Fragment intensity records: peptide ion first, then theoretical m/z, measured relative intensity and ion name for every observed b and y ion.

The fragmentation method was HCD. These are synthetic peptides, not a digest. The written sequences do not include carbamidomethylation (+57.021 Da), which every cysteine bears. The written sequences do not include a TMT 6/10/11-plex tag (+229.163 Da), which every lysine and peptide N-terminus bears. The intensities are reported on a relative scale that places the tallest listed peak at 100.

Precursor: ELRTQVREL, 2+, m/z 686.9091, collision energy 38
mz:359.213 int:30.8 b1
mz:429.256 int:7.7 b5++
mz:451.264 int:23.1 y7++
mz:507.806 int:100.0 y8++
mz:556.841 int:61.5 b7++
mz:621.362 int:46.1 b8++
mz:628.398 int:7.7 b3
mz:644.373 int:7.7 y5
mz:745.420 int:23.1 y6
mz:1014.605 int:7.7 y8

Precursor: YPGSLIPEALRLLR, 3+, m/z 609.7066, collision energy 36
mz:175.119 int:34.0 y1
mz:288.203 int:2.0 y2
mz:335.740 int:1.0 y5++
mz:371.258 int:29.0 y6++
mz:393.234 int:49.0 b1
mz:401.287 int:4.0 y3
mz:484.306 int:31.0 y8++
mz:540.848 int:5.0 y9++
mz:547.308 int:5.0 b3
mz:557.388 int:1.0 y4
mz:597.390 int:2.0 y10++
mz:634.340 int:40.0 b4
mz:640.906 int:2.0 y11++
mz:669.417 int:5.0 y12++
mz:713.916 int:7.0 b11++
mz:717.943 int:100.0 y13++
mz:741.509 int:4.0 y6
mz:747.424 int:63.0 b5
mz:770.458 int:6.0 b12++
mz:827.000 int:15.0 b13++
mz:860.508 int:22.0 b6
mz:870.552 int:2.0 y7
mz:967.605 int:39.0 y8
mz:1080.689 int:2.0 y9
mz:1086.603 int:4.0 b8

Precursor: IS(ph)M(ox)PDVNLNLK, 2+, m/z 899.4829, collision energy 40
mz:343.254 int:60.0 b1
mz:376.276 int:100.0 y1
mz:489.360 int:47.0 y2
mz:510.253 int:7.0 b2
mz:603.403 int:49.0 y3
mz:716.487 int:26.0 y4
mz:830.530 int:21.0 y5
mz:929.598 int:24.0 y6
mz:1044.625 int:4.0 y7
mz:1141.678 int:22.0 y8

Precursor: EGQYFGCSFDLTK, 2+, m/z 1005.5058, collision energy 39
mz:359.213 int:56.0 b1
mz:376.276 int:82.0 y1
mz:416.234 int:35.0 b2
mz:477.323 int:59.0 y2
mz:544.293 int:100.0 b3
mz:590.407 int:93.0 y3
mz:705.434 int:21.0 y4
mz:707.356 int:61.0 b4
mz:852.503 int:12.0 y5
mz:854.425 int:36.0 b5
mz:911.446 int:19.0 b6
mz:939.535 int:16.0 y6
mz:1071.477 int:13.0 b7
mz:1099.566 int:9.0 y7
mz:1156.587 int:25.0 y8
mz:1158.509 int:11.0 b8
mz:1303.655 int:17.0 y9
mz:1305.577 int:3.0 b9
mz:1420.604 int:46.0 b10
mz:1466.719 int:8.0 y10
mz:1533.688 int:3.0 b11
mz:1634.736 int:2.0 b12
mz:1651.799 int:5.0 y12

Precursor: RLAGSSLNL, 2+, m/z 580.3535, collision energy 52
mz:132.102 int:37.9 y1
mz:246.145 int:15.8 y2
mz:314.211 int:26.3 b4++
mz:357.727 int:48.4 b5++
mz:386.271 int:100.0 b1
mz:401.243 int:47.4 b6++
mz:457.785 int:7.4 b7++
mz:499.355 int:14.7 b2
mz:570.393 int:15.8 b3
mz:627.414 int:26.3 b4
mz:714.446 int:38.9 b5
mz:801.478 int:37.9 b6

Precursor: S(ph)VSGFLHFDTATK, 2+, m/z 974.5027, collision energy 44
mz:376.276 int:100.0 y1
mz:397.169 int:24.0 b1
mz:477.323 int:69.0 y2
mz:548.361 int:26.0 y3
mz:649.408 int:56.0 y4
mz:764.435 int:21.0 y5
mz:900.443 int:5.0 b6
mz:911.504 int:35.0 y6
mz:1048.562 int:13.0 y7

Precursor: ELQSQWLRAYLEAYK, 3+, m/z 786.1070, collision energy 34
mz:359.213 int:85.7 b1
mz:376.276 int:100.0 y1
mz:472.297 int:42.8 b2
mz:539.339 int:57.1 y2
mz:600.355 int:42.8 b3
mz:610.376 int:85.7 y3
mz:621.856 int:14.3 y8++
mz:635.859 int:28.6 b8++
mz:687.387 int:28.6 b4
mz:739.419 int:85.7 y4
mz:752.909 int:14.3 b10++
mz:771.438 int:14.3 y10++
mz:809.451 int:14.3 b11++
mz:815.446 int:100.0 b5
mz:852.503 int:42.8 y5
mz:873.972 int:57.1 b12++
mz:878.983 int:28.6 y12++
mz:909.491 int:28.6 b13++
mz:943.012 int:28.6 y13++
mz:991.023 int:28.6 b14++
mz:999.554 int:57.1 y14++
mz:1001.525 int:42.8 b6
mz:1015.566 int:42.8 y6
mz:1086.603 int:42.8 y7
mz:1114.609 int:28.6 b7